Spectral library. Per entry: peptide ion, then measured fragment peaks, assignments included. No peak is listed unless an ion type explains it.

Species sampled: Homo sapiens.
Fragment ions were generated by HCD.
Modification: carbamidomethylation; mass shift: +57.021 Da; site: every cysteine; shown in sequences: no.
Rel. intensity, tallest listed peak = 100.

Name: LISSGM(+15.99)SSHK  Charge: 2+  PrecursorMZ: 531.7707
110.072 : 2 (Imm-H)
147.076 : 1 (int SS-CO)
147.114 : 2 (y1)
173.130 : 1 (int IS-CO)
175.073 : 1 (int SS)
199.182 : 99 (a2)
201.124 : 2 (int IS)
227.177 : 27 (b2)
266.162 : 1 (y2-H2O)
284.173 : 5 (y2)
314.210 : 4 (b3)
375.169 : 4 (y7++)
386.684 : 3 (y8-CH4SO++)
418.685 : 15 (y8++)
458.239 : 2 (y4)
466.219 : 2 (y9-H2O++)
475.228 : 6 (y9++)
499.771 : 2 (precursor-CH4SO++)
522.768 : 1 (precursor-H2O++)
523.264 : 2 (precursor-H2O++ isotope)
598.296 : 1 (y6-CH4SO)
605.277 : 1 (y5)
662.302 : 8 (y6)
685.329 : 4 (y7-CH4SO)
749.330 : 13 (y7)
772.363 : 44 (y8-CH4SO)
818.359 : 7 (y8-H2O)
836.362 : 100 (y8)
949.444 : 5 (y9)
Reliability: 0.99

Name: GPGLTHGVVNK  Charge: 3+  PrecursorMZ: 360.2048
110.071 : 17 (Imm-H)
127.086 : 100 (a2)
129.102 : 79 (y1-H2O)
130.086 : 14 (y1-NH3)
143.118 : 18 (int GL-CO)
147.113 : 22 (y1)
155.081 : 35 (b2)
171.112 : 9 (int GL)
211.120 : 4 (int TH-CO)
212.103 : 6 (b3)
239.113 : 6 (int TH)
244.130 : 8 (y2-NH3)
261.155 : 18 (y2)
282.150 : 9 (b6++)
325.188 : 4 (b4)
327.190 : 24 (y6++)
341.197 : 70 (y10+++)
377.713 : 29 (y7++)
393.224 : 4 (int HGVV)
395.204 : 3 (int THGV)
434.255 : 9 (y8++)
453.762 : 6 (y9-H2O++)
454.261 : 7 (y9-H2O++ isotope)
462.766 : 78 (y9++)
511.297 : 3 (y10++)
511.796 : 3 (y10++ isotope)
516.314 : 31 (y5)
653.373 : 18 (y6)
719.384 : 4 (b8)
754.418 : 9 (y7)
Reliability: 0.99

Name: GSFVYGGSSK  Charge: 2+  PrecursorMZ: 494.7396
117.066 : 1 (a2)
120.081 : 69 (Imm-F)
129.102 : 11 (y1-H2O)
130.086 : 3 (y1-NH3)
136.075 : 5 (Imm-Y)
145.061 : 4 (b2)
147.113 : 4 (y1)
207.113 : 3 (int SF-CO)
216.135 : 1 (y2-H2O)
219.149 : 21 (int FV-CO)
221.091 : 1 (int YG)
234.145 : 7 (y2)
235.108 : 2 (int SF)
247.144 : 7 (int FV)
274.118 : 36 (b3-H2O)
278.113 : 1 (int YGG)
292.129 : 13 (b3)
299.643 : 1 (y6++)
321.176 : 4 (y3)
363.201 : 4 (a4)
378.198 : 6 (y4)
391.197 : 2 (b4)
417.209 : 2 (y5-H2O)
422.717 : 1 (y8++)
435.219 : 33 (y5)
485.735 : 3 (precursor-H2O++)
580.270 : 5 (y6-H2O)
598.283 : 100 (y6)
697.350 : 37 (y7)
844.414 : 10 (y8)
Reliability: 0.99